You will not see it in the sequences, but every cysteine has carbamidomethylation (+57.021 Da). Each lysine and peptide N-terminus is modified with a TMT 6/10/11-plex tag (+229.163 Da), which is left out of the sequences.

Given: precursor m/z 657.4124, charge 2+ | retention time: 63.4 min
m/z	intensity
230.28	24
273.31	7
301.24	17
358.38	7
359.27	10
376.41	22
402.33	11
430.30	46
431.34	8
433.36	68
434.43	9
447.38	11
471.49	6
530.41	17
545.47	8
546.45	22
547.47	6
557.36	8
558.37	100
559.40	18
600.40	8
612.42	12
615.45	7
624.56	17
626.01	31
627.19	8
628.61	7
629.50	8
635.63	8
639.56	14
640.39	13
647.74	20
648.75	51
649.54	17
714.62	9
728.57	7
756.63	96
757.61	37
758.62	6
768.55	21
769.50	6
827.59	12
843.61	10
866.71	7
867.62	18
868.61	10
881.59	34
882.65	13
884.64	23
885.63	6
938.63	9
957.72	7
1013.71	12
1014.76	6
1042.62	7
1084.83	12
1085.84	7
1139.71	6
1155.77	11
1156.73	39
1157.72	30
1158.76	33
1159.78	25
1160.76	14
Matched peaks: 376.41 = y1+ +K; 433.36 = y2+ +G; 546.45 = y3+ +I; 756.63 = y5+ +PL; 884.64 = y6+ +Q; 1013.71 = y7+ +E; 301.24 = b1+ +A; 430.30 = b2+ +E; 558.37 = b3+ +Q; 768.55 = b5+ +PL; 881.59 = b6+ +I; 938.63 = b7+ +G; 358.38 = y1-H2O+; 359.27 = y1-NH3+; 866.71 = y6-H2O+; 867.62 = y6-NH3+; 273.31 = a1+; 402.33 = a2+; 530.41 = a3+; 648.75 = prec-H2O++; 431.34 = b2+ M+1; 434.43 = y2+ M+1; 547.47 = y3+ M+1; 559.40 = b3+ M+1; 757.61 = y5+ M+1; 769.50 = b5+ M+1; 868.61 = y6-NH3+ M+1; 882.65 = b6+ M+1; 885.63 = y6+ M+1; 1014.76 = y7+ M+1
Possible peptides:
* AEQPLIGK (confident, 99%)
Modifications: only the fixed ones; Chemical formula: C54[13C]8H106N12[15N]2O16; Share of listed intensity explained: 61%; Backbone bonds with an ion: 6 of 7; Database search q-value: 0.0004; Source protein: Uroporphyrinogen-III synthase (hemD, P42452); Protein positions: 2-9

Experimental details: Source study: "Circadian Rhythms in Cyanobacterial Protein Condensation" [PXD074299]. Material from Synechococcus elongatus PCC 7942 = FACHB-805 was analysed. Experimental condition: strain: PCC 7942; time: dusk; extract: insoluble pellet fraction. Proteins were proteolysed with trypsin. Peptides were fragmented with CID and the spectra were recorded on Orbitrap Fusion Lumos. The fragment scans are low resolution (about ±0.5 m/z).